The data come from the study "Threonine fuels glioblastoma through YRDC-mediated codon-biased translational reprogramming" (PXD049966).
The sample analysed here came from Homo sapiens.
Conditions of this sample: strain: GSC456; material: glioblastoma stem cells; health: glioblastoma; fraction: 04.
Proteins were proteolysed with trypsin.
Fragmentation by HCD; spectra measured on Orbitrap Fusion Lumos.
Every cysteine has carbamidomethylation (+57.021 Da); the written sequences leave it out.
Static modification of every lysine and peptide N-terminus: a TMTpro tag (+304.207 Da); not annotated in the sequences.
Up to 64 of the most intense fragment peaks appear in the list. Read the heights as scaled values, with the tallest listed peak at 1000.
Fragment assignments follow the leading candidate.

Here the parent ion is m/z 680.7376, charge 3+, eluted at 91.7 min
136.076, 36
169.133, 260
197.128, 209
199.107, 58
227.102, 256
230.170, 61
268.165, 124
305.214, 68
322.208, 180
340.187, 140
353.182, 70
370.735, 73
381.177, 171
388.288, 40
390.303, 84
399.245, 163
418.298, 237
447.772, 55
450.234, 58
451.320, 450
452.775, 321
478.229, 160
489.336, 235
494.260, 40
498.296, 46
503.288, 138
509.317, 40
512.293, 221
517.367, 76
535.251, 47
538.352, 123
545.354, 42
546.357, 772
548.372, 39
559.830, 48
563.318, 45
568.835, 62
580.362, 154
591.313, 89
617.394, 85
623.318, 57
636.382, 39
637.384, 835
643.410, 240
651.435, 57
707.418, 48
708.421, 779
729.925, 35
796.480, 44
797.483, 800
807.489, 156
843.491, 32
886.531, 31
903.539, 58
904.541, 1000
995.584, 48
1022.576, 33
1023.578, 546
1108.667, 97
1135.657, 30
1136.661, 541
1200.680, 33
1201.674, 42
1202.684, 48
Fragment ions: 451.320 -> y1 +K, 580.362 -> y2 +E, 637.384 -> y3 +G, 708.421 -> y4 +A, 807.489 -> y5 +V, 904.541 -> y6 +P, 452.775 -> y6 2+, 509.317 -> y7 2+ +L, 418.298 -> b1 +L, 489.336 -> b2 +A, 546.357 -> b3 +G, 643.410 -> b4 +P, 797.483 -> b6 +PG, 1023.578 -> b8 +PE, 1136.661 -> b9 +L, 886.531 -> y6-H2O, 390.303 -> a1, 995.584 -> a8, 1108.667 -> a9, 169.133 -> int(PV-CO), 197.128 -> int(PV), 199.107 -> int(PE-CO), 227.102 -> int(PE), 268.165 -> int(PVA), 340.187 -> int(PEL), 381.177 -> int(PGPE), 478.229 -> int(PPGPE), 494.260 -> int(PGPEL), 591.313 -> int(PPGPEL), 305.214 -> tag ion
Putative peptide: LAGPPGPELPVAGEK [0.99]
Modifications: only the fixed ones
Theoretical neutral mass: 2039.1912 Da
Mass error: -0.1 ppm
Share of listed intensity explained: 80%
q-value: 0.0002
Order taken from the database: P5-G6, P7-E8